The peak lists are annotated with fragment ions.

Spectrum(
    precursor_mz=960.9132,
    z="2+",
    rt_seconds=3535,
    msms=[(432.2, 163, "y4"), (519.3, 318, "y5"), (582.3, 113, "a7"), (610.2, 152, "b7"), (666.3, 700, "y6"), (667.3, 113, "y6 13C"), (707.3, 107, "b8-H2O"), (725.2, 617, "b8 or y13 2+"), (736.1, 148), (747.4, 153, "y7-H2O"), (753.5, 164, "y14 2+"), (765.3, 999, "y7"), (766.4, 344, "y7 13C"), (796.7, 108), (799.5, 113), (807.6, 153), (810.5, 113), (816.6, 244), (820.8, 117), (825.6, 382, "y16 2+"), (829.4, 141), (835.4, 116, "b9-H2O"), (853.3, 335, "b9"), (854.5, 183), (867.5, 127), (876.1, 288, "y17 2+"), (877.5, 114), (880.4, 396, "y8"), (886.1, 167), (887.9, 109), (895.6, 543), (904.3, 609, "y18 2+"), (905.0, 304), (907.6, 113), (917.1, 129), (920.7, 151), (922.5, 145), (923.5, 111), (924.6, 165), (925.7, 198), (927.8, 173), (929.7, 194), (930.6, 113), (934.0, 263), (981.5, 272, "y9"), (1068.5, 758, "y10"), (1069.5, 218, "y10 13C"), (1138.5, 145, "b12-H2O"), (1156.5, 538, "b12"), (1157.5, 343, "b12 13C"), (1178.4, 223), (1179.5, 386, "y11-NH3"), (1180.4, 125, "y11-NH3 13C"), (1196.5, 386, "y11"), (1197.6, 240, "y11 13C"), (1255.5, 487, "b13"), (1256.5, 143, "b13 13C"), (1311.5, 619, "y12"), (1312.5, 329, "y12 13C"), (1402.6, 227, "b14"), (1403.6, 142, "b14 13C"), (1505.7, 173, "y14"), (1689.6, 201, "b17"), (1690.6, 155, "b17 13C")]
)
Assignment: [Acetyl]-AGTGSGHDQSTDVFSAEGR
Chance of being right: 0.99
Error: -6.6 ppm
Matched intensity: 72%
Cleavages seen: 14 of 18
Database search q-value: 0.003
Precursor neutral mass: 1919.812 Da

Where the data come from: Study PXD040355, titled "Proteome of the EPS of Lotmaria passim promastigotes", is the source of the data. Experimental condition: organism: Lotmaria passim; material: extracellular polymeric substances with extracellular vesicles from promastigotes; time: late-log phase; extract: 100,000 x g ultracentrifugation pellet, in-gel trypsin digest. The proteins had been digested by trypsin. Fragmentation was carried out by CID, with LTQ Orbitrap Velos as the instrument. Fragment m/z values are accurate only to about 0.5.